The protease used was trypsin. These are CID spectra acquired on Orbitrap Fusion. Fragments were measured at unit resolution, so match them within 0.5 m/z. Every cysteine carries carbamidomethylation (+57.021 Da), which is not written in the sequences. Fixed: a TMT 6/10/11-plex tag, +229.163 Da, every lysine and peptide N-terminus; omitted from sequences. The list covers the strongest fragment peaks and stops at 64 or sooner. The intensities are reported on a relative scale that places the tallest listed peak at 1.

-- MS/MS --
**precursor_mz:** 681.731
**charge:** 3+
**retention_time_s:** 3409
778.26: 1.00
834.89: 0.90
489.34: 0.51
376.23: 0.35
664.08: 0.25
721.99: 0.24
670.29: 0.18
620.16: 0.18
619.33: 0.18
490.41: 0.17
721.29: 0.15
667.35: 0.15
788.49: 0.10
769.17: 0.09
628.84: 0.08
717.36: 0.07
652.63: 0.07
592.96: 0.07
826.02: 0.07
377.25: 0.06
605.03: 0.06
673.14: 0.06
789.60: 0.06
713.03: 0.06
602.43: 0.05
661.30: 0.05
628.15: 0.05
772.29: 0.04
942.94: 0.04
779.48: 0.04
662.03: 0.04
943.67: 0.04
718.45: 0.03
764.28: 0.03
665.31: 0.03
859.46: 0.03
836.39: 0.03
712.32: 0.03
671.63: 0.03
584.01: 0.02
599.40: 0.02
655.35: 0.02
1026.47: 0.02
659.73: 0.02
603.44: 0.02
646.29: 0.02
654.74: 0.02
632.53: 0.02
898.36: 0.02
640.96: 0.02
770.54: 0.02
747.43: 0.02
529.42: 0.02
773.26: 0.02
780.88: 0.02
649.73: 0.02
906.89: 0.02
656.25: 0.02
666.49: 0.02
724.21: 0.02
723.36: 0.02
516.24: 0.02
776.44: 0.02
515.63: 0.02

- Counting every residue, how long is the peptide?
  16 amino acid residues.

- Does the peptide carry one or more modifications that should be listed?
  No modifications to list.

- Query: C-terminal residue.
  Lysine (K).

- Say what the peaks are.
  376.23 [y1], 489.34 [y2], 602.43 [y3], 717.36 [y4], 788.49 [y5], 859.46 [y6], 599.40 [b4], 670.29 [b5], 1026.47 [b8], 664.08 [b12++], 721.29 [b13++], 778.26 [b14++], 834.89 [b15++], 619.33 [b11-H2O++], 769.17 [b14-H2O++], 377.25 [y1 isotope], 490.41 [y2 isotope], 603.44 [y3 isotope], 718.45 [y4 isotope], 789.60 [y5 isotope]

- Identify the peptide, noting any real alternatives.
  AAINAPMQGTAADIIK [0.99]